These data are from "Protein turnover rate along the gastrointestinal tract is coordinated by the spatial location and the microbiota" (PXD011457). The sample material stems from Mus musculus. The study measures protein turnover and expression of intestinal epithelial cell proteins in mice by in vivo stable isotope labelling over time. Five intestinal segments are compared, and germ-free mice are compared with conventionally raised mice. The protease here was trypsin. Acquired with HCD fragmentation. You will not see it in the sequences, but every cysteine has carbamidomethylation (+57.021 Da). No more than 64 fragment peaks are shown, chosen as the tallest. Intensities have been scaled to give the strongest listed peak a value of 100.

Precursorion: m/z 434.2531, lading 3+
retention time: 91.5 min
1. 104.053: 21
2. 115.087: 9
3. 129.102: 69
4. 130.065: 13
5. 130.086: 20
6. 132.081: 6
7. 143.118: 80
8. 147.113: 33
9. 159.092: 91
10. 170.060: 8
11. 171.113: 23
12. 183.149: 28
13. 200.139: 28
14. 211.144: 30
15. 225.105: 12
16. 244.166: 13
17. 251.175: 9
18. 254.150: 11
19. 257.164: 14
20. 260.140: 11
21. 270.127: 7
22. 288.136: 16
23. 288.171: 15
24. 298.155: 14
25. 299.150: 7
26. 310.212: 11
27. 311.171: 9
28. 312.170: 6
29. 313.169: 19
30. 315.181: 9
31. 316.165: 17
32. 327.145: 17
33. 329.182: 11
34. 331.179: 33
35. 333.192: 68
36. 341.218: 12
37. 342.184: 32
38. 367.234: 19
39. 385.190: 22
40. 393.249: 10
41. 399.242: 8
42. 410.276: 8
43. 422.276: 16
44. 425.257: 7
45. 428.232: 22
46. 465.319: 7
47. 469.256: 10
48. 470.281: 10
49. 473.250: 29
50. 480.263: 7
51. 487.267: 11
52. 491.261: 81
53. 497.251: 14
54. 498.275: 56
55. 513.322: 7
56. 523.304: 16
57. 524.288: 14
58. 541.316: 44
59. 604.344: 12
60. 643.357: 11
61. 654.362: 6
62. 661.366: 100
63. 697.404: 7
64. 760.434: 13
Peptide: AKMPLVGLGTWK [50%]; alternatively AKMPIVGLGTWK [50%]
Observed mass: 1299.737 Da
Assignments, taking the likeliest candidate: 147.113 is y1; 333.192 is y2; 491.261 is y4; 604.344 is y5; 661.366 is y6; 760.434 is y7; 200.139 is b2; 331.179 is b3; 428.232 is b4; 541.316 is b5; 697.404 is b7; 129.102 is y1-H2O; 130.086 is y1-NH3; 315.181 is y2-H2O; 316.165 is y2-NH3; 473.250 is y4-H2O; 643.357 is y6-H2O; 313.169 is b3-H2O; 523.304 is b5-H2O; 524.288 is b5-NH3; 425.257 is b9-H2O++; 513.322 is a5; 143.118 is int. GL-CO; 171.113 is int. GL; 183.149 is int. PL-CO; 211.144 is int. PL; 260.140 is int. TW-CO; 288.136 is int. TW; 310.212 is int. PLV; 329.182 is int. GLGT; 342.184 is int. MPL; 367.234 is int. PLVG; 470.281 is int. KMPL; 104.053 is imm. M; 159.092 is imm. W